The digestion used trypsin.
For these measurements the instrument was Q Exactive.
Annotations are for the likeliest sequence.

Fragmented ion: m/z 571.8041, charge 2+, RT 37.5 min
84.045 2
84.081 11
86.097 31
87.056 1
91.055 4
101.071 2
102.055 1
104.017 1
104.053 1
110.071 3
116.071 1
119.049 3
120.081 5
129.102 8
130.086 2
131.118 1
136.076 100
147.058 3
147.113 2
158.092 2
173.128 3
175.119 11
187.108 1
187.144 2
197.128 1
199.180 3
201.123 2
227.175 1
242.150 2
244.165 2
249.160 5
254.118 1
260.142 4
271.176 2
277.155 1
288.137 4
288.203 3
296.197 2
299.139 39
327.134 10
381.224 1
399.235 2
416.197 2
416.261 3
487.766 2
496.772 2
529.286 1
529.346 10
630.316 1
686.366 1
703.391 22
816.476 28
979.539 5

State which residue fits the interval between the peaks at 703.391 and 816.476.
The separation is 113.085, consistent with leucine or isoleucine (L/I) at residue mass 113.084.

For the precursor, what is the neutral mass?
It is 1141.594 Da, since (m/z − 1.00728) × 2 gives that value.

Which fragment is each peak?
175.119 (y1 +R); 288.203 (y2 +L); 416.261 (y3 +Q); 529.346 (y4 +L); 703.391 (y5 +C(pam)); 816.476 (y6 +L); 979.539 (y7 +Y); 327.134 (b2 +YY); 158.092 (y1-NH3); 271.176 (y2-NH3); 399.235 (y3-NH3); 686.366 (y5-NH3); 299.139 (a2); 242.150 (internal-LQ); 249.160 (internal-YL-CO); 260.142 (internal-LC(pam)-CO); 277.155 (internal-YL); 288.137 (internal-LC(pam)); 416.197 (internal-C(pam)LQ); 84.045 (Q-NH3 immonium); 86.097 (L/I immonium); 101.071 (Q immonium); 136.076 (Y immonium)

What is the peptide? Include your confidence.
YYLC(pam)LQLR (prob. 90%)

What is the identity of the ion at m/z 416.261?
Identity of m/z 416.261: y3 - the last 3 residues (QLR), charge 1+.